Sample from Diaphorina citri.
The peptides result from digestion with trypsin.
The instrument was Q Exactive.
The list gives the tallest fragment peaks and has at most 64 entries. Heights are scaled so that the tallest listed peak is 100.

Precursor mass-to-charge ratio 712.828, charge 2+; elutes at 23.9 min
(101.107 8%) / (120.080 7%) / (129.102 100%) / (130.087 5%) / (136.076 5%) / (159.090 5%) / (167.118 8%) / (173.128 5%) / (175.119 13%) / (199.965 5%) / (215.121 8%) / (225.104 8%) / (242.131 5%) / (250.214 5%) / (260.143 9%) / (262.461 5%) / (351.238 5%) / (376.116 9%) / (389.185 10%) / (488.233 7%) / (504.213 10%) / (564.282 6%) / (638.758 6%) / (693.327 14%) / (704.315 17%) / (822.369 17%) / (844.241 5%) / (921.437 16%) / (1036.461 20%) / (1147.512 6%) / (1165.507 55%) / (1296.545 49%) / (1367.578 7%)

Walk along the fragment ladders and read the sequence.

In neutral form, the 2+ precursor at m/z 712.828 has a mass of 1423.641 Da.

y series, reading in from the C-terminus, initial value water plus a proton (19.018):
y1 175.119: +156.101 = R
y? 564.282: +389.163 = an unassigned stretch
y? 693.327: +129.045 = E
y? 822.369: +129.042 = E
y? 921.437: +99.068 = V
y? 1036.461: +115.024 = D
y? 1165.507: +129.046 = E
y? 1296.545: +131.038 = M
Going from the last y ion to the whole peptide (MH+): 128.10 = K

Reading from the N-terminal end, the b series starts at a proton (1.007):
b2 260.143: +259.136 = a gap that fits K + M (order open)
b3 389.185: +129.042 = E
b4 504.213: +115.028 = D

So far the sequence reads KMEDVEE[389.163 Da]R, with masses in place of the unread parts.

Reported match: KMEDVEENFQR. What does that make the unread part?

389.163 = NFQ (calculated 389.170)
The peptide's calculated mass is 1423.640 Da.

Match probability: 99%
Annotated peaks:
1165.507: y(9)
1296.545: y(10)
1036.461: y(8)
704.315: p-NH3(2+)
822.369: y(6)
921.437: y(7)
693.327: y(5)
175.119: y(1)
504.213: b(4)
389.185: b(3)
376.116: int(MED)
260.143: b(2)
101.107: a(1)
120.080: Imm-F
1147.512: y(9)-H2O
564.282: y(4)
242.131: b(2)-H2O